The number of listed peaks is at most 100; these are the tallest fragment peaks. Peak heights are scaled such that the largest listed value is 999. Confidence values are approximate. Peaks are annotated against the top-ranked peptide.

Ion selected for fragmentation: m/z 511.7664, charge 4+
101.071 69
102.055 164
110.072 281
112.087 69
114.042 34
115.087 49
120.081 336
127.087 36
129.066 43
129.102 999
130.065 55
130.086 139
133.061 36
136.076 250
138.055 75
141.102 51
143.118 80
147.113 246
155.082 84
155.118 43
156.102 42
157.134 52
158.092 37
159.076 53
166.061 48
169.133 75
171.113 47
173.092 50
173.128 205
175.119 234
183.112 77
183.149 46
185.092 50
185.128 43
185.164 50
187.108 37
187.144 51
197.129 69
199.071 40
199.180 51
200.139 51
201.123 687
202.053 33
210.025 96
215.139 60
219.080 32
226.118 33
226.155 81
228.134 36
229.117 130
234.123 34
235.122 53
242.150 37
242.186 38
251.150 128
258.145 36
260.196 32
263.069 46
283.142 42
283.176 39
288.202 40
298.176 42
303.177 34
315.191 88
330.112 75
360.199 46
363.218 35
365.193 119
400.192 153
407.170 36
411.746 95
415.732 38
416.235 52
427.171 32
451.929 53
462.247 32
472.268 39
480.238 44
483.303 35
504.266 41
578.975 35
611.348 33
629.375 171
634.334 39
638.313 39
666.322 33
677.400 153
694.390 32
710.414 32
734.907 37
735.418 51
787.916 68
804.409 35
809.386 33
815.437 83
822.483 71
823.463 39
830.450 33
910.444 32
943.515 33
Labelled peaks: [(102.055, "imm. E"), (112.087, "imm. R-NH3"), (158.092, "y1-NH3"), (175.119, "y1"), (201.123, "a2"), (229.117, "b2"), (298.176, "internal PSI"), (315.191, "y6(2+)"), (451.929, "y13(3+)"), (472.268, "y9(2+)"), (629.375, "y6"), (677.400, "y13(2+)"), (734.907, "y14(2+)"), (815.437, "y8"), (943.515, "y9")]
Proposed peptide: DIEAM(ox)DPSILKGEPATGKR
Conf.: good
Modifications: oxidation on M5 | Monoisotopic mass: 2043.0307 Da | Precursor mass error: +2.9 ppm | Explained intensity: 24% | Bond coverage: 7 of 18 | Protein: Vesicle-fusing ATPase (NSF, P46459) | Location: 151-169 | Residues the ladder does not order: D1-I2, E3-M5, P7-L10, G12-E13, P14-K18

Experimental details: The sample was sourced from Homo sapiens. Conditions of this sample: strain: primary erythroid progenitor (CFU-E) cells; material: whole cell lysate; clinical group: healthy donor; treatment: unstimulated, growth factor deprived; method: label-free LC-MS/MS, Q Exactive. Proteins were proteolysed with trypsin. For these spectra the fragmentation method was HCD.